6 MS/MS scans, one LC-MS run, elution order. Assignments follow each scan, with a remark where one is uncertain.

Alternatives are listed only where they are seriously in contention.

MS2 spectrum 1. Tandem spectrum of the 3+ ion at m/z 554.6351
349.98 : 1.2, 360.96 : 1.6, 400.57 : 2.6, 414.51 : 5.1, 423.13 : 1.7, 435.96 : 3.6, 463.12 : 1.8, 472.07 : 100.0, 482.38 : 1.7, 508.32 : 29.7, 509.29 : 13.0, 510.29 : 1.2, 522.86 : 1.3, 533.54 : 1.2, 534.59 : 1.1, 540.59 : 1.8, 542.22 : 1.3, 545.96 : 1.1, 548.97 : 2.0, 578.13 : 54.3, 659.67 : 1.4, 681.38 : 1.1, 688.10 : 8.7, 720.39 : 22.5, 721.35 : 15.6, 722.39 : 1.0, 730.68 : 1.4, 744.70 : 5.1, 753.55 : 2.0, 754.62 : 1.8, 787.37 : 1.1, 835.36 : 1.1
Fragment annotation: 508.32 (y4), 720.39 (y6 +PD), 414.51 (b5++), 472.07 (b6++ +D), 578.13 (b8++ +PD), 688.10 (b10++ +YG), 744.70 (b11++ +L), 509.29 (y4 isotope)
Possible sequences:
- [TMT6plex]-RLAQEDPDYGLR (almost certain)

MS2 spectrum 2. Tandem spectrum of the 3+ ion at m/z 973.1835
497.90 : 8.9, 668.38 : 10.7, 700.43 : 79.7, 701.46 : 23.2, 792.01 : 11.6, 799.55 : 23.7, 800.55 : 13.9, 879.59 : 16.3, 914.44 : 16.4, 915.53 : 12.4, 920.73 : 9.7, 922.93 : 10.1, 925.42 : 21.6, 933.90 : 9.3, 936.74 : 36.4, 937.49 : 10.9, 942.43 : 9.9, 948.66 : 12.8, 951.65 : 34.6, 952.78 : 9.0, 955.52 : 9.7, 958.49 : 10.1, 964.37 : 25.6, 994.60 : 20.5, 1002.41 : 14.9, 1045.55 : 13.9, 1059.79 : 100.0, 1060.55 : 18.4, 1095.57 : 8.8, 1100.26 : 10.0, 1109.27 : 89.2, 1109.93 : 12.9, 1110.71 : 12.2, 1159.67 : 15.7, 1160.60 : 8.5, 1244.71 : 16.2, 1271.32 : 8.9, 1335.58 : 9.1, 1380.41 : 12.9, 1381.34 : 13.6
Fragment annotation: 700.43 (y4), 799.55 (y5 +V), 914.44 (y6 +D), 1045.55 (y7 +M), 1159.67 (y8 +N), 994.60 (b4), 497.90 (b4++), 1335.58 (b6 +IC[Nethylmaleimide]), 936.74 (b11++), 1002.41 (b12++ +M), 1059.79 (b13++ +D), 1109.27 (b14++ +V), 1271.32 (b17++ +PNI), 1100.26 (b14-H2O++), 668.38 (b6++ or b12+++), 879.59 (b3 or b10++), 701.46 (y4 isotope), 800.55 (y5 isotope), 915.53 (y6 isotope), 1160.60 (y8 isotope)
Possible sequences:
- [TMT6plex]-K[TMT6plex]YEDIC[Nethylmaleimide]PSTHNMDVPNIK[TMT6plex] isolated at M+1 (highly likely)
- [TMT6plex]-K[TMT6plex]YEDIC[Nethylmaleimide]PSTHN[Deamidated]MDVPNIK[TMT6plex] (less likely)
The 1 Da shift has two readings: isotope or deamidation.

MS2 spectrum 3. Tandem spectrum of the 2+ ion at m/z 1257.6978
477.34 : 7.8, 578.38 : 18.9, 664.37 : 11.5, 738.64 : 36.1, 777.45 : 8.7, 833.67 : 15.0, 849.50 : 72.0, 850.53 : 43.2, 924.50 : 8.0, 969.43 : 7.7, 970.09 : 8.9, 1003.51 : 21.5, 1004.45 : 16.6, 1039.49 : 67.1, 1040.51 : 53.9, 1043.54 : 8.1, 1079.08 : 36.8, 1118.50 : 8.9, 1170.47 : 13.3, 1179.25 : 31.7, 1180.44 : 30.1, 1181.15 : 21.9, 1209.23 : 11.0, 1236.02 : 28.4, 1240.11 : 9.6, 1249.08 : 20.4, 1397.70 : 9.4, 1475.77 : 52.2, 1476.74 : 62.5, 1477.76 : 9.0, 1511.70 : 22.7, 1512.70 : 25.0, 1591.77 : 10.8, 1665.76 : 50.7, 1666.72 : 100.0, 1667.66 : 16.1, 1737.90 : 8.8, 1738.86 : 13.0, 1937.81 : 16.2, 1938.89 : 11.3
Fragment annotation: 477.34 (y2 +TK[TMT6plex]), 578.38 (y3 +T), 849.50 (y6 +GTI), 1003.51 (y8 +GD[Dehydrated]), 1118.50 (y9 +D), 1475.77 (y10 +K[TMT6plex]), 738.64 (y10++), 1737.90 (y12 +FD), 1937.81 (y14 +SL), 969.43 (y14++), 1043.54 (y15++ +F), 1079.08 (y16++ +A), 664.37 (b4), 777.45 (b5 +L), 924.50 (b6 +F), 1039.49 (b7 +D), 1511.70 (b9 +K[TMT6plex]D), 1665.76 (b11 +GD[Dehydrated]), 833.67 (b11++), 850.53 (y6 isotope), 1004.45 (y8 isotope), 1040.51 (b7 isotope), 1512.70 (b9 isotope), 1938.89 (y14 isotope)
Possible sequences:
- [TMT6plex]-EAFSLFDK[TMT6plex]DGD[Dehydrated]GTITTK[TMT6plex] (highly likely)

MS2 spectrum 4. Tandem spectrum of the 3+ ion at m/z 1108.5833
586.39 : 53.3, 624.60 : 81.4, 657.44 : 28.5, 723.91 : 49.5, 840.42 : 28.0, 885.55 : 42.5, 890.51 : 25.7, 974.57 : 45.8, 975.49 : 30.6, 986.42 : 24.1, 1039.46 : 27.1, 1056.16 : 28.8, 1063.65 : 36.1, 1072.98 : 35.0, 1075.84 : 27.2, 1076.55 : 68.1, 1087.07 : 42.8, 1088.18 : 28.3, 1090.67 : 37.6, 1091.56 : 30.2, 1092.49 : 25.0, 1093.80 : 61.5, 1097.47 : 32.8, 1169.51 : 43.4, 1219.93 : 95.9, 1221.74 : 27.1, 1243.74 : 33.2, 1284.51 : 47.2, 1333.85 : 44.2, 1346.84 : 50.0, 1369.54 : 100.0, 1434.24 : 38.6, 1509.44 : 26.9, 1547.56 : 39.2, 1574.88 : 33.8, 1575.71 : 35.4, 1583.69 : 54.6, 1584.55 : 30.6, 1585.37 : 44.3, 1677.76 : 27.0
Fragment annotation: 890.51 (y8), 624.60 (y9++ +K[TMT6plex]), 1677.76 (y12 +C[Nethylmaleimide]SD), 1169.51 (y19++), 1219.93 (y20++ +T), 1284.51 (y21++ +E), 1333.85 (y22++ +V), 1369.54 (y23++ +A), 586.39 (b3 +[TMT6plex]-NLE), 657.44 (b4 +A), 885.55 (b6 +VE), 986.42 (b7 +T), 1243.74 (b10 +LGS), 1346.84 (b21++), 1574.88 (b25++)
Possible sequences:
- [TMT6plex]-NLEAVETLGSTSTIC[Nethylmaleimide]SDK[TMT6plex]TGTLTQNR isolated at M+1 (highly likely)

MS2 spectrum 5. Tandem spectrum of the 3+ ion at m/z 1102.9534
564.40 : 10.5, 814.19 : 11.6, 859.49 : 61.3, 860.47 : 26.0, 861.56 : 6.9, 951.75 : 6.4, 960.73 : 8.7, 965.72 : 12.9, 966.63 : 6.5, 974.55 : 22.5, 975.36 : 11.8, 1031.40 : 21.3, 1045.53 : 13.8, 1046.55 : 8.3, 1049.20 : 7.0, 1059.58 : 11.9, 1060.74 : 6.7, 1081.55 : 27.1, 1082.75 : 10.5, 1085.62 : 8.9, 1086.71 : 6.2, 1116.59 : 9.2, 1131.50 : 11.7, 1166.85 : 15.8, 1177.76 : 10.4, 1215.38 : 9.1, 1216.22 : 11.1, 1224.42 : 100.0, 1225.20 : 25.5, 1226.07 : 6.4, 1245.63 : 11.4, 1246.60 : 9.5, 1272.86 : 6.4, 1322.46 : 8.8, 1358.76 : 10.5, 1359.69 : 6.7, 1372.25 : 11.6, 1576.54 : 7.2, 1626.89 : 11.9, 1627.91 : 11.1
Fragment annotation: 564.40 (y3 +MGK[TMT6plex]), 859.49 (y6 +PVV), 974.55 (y7 +D), 1045.53 (y8 +A), 1116.59 (y9 +A), 1245.63 (y10 +E), 1358.76 (y11 +L), 1626.89 (b13), 814.19 (b13++), 1031.40 (b17++), 1131.50 (b19++ +EA), 1166.85 (b20++ +A), 1224.42 (b21++ +D), 1272.86 (b22++ +P), 1322.46 (b23++ +V), 965.72 (b16-H2O++), 1372.25 (b24++ or y24-H2O++), 860.47 (y6 isotope), 975.36 (y7 isotope), 1046.55 (y8 isotope), 1246.60 (y10 isotope), 1359.69 (y11 isotope), 1627.91 (b13 isotope)
Possible sequences:
- [TMT6plex]-VTDRNITLSLVANPSHLEAADPVVMGK[TMT6plex] isolated at M+1 (more likely than not)
- [TMT6plex]-VTDRN[Deamidated]ITLSLVANPSHLEAADPVVMGK[TMT6plex] (less likely)
The 1 Da shift has two readings: isotope or deamidation.

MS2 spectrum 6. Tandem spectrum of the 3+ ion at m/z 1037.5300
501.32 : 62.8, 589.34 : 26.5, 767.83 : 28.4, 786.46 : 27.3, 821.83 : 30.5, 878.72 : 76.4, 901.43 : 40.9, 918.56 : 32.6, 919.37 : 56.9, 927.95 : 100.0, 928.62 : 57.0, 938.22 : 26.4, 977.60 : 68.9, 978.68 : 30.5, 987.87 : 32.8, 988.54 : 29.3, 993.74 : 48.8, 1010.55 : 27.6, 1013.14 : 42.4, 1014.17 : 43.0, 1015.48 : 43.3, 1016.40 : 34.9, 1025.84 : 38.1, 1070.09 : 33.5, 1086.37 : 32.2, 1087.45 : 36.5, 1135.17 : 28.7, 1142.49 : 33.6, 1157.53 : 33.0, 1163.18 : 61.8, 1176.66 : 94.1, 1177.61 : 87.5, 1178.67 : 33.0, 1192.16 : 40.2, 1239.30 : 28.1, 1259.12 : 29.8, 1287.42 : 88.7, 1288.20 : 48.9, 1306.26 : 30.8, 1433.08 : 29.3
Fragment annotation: 501.32 (y4), 786.46 (y7 +GPM), 901.43 (y8 +D), 1015.48 (y9 +N), 1086.37 (y10 +A), 1157.53 (y11 +A), 589.34 (b3 +[TMT6plex]-N[Deamidated]MI), 821.83 (b13++), 878.72 (b14++ +L), 927.95 (b15++ +V), 977.60 (b16++ +V), 1013.14 (b17++ +A), 1163.18 (b20++ +AND), 988.54 (a8), 1016.40 (y9 isotope)
Possible sequences:
- [TMT6plex]-N[Deamidated]MITGTAPLDGC[Nethylmaleimide]ILVVAANDGPMPQTR (highly likely)

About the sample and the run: The sample derives from Mus musculus. Proteolysis: trypsin. Peptides were fragmented with CID and the spectra were recorded on LTQ Orbitrap Velos. Fragment tolerance: 0.5 m/z.